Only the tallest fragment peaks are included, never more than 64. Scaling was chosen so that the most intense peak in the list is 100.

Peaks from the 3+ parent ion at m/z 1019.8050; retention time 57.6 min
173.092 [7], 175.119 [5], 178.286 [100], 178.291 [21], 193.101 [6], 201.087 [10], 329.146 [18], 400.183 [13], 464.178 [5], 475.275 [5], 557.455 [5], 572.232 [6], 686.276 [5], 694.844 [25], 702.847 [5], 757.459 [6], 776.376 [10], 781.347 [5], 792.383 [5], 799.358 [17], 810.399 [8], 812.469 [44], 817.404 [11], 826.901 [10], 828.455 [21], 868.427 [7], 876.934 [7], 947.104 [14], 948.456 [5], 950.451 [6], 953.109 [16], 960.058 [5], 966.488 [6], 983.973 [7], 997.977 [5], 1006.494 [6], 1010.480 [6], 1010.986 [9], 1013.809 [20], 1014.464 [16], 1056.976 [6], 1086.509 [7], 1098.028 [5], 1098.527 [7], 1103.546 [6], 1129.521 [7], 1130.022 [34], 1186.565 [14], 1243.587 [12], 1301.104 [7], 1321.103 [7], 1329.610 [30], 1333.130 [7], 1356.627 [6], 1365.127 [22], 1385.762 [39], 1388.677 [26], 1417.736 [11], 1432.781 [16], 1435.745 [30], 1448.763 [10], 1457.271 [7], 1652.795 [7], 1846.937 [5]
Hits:
  AEQAGDNLSC[Carbamidomethyl]IM[Oxidation]VTYPSTHGVYEETIR: 99%
Molecular formula: C129H201N35O47S2
Monoisotopic mass: 3056.3856 Da
Share of listed intensity explained: 47%
Cleavages seen: 16 of 26
From protein: Glycine dehydrogenase (decarboxylating) (gcvP, Q8XD33)
Species: Escherichia coli
Marked peaks:
175.119,y1
810.399,y6
966.488,y8
1103.546,y9
1388.677,y12
694.844,y12 2+
776.376,y13 2+
1652.795,y14
826.901,y14 2+
1006.494,y17 2+
1086.509,y18 2+
1130.022,y19 2+
1186.565,y20 2+
1243.587,y21 2+
1301.104,y22 2+
1329.610,y23 2+
1365.127,y24 2+
953.109,y25 3+
201.087,b2
329.146,b3
400.183,b4
572.232,b6
686.276,b7
799.358,b8
792.383,y6-H2O
997.977,y17-NH3 2+
1098.028,y19-CH4SO 2+
1321.103,y23-NH3 2+
1333.130,y24-CH4SO 2+
1356.627,y24-NH3 2+
781.347,b8-H2O
173.092,a2
1013.809,precursor-H2O 3+
1098.527,y19-CH4SO 2+ M+1

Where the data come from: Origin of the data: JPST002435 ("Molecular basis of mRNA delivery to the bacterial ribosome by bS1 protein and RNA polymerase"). Source organism: Escherichia coli. Experimental condition: fraction: peptide SEC fraction 7. Proteolytic enzyme: trypsin. Tandem mass spectra were obtained on Orbitrap Fusion Lumos by means of HCD fragmentation.